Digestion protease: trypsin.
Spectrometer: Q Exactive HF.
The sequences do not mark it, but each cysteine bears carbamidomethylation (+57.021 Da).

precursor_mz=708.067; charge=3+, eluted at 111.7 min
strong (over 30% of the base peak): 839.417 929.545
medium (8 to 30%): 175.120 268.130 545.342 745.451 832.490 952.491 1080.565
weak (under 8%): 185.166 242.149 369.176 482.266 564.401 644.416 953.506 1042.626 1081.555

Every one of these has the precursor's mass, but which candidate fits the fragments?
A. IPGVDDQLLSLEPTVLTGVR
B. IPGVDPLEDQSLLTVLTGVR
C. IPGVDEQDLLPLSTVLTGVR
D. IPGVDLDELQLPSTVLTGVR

D
How many b and y ions does each candidate match? 5 for A, 5 for B, 8 for C and 11 for D.

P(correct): 0.99
Peak labels:
ion	m/z
y9	929.545
b8	839.417
b10	1080.565
y8	832.490
y5	545.342
b9	952.491
y7	745.451
y1	175.120
y6	644.416
internal-LQ	242.149
internal-PGVD	369.176
y10	1042.626
b5	482.266